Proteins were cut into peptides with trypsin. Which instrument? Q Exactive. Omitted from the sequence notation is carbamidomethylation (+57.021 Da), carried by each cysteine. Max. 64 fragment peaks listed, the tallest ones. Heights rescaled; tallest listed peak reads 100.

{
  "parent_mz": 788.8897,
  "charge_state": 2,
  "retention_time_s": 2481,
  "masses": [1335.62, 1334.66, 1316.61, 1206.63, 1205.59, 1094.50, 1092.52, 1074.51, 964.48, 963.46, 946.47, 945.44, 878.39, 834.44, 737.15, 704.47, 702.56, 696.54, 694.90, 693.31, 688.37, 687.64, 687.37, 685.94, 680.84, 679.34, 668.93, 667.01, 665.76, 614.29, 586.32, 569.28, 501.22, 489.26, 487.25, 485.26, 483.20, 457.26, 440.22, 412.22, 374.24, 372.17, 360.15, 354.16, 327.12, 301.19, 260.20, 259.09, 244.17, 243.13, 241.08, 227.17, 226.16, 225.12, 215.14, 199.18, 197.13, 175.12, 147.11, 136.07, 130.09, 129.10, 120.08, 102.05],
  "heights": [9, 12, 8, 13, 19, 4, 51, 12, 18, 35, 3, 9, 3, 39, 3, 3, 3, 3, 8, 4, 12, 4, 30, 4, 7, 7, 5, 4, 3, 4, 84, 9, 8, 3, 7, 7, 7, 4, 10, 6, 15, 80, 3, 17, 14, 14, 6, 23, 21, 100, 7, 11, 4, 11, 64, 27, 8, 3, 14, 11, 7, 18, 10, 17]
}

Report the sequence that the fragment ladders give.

Precursor neutral mass is 1575.765 Da (m/z 788.8897, charge state 2+).

The y ions, taken from the C-terminus, build up from water plus a proton (19.018):
y1 147.11: +128.09 = K
y2 260.20: +113.09 = L/I
y3 374.24: +114.04 = N
y4 489.26: +115.02 = D
y5 586.32: +97.06 = P
y6 687.37: +101.05 = T
y7 834.44: +147.07 = F
y9 1092.52: +258.08 = a gap consistent with E + E
y10 1205.59: +113.07 = L/I
From the final y ion to the whole peptide (MH+): 371.18 = an open gap

Start at 1.007 (a proton) and follow the b series from the N-terminus:
b2 243.13: +242.12 = a gap (could be E + L/I, or K + N, in either order)
b3 372.17: +129.04 = E
b4 485.26: +113.09 = L/I
b5 614.29: +129.03 = E

Across the two ladders, b 614.29 to the complement of y 834.44: 129.05 = E

Together the steps give [242.12]ELEEFTPDNLK, with each open stretch written as its mass. Mass does not tell L from I, so L stands for either.

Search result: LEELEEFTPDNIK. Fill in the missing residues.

LE weighs 242.127, for the gap of 242.12.
Whole peptide: calculated 1575.767 Da, measured 1575.765.

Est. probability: 99%
Ion assignments:
mz,ion
147.11,y(1)
260.20,y(2)
374.24,y(3)
489.26,y(4)
586.32,y(5)
687.37,y(6)
834.44,y(7)
963.46,y(8)
1092.52,y(9)
1205.59,y(10)
1334.66,y(11)
243.13,b(2)
372.17,b(3)
485.26,b(4)
614.29,b(5)
129.10,y(1)-H2O
130.09,y(1)-NH3
569.28,y(5)-NH3
946.47,y(8)-NH3
1074.51,y(9)-H2O
1316.61,y(11)-H2O
225.12,b(2)-H2O
354.16,b(3)-H2O
215.14,a(2)
457.26,a(4)
241.08,int. EE-H2O
259.09,int. EE
440.22,int. PDNI
102.05,immonium E
120.08,immonium F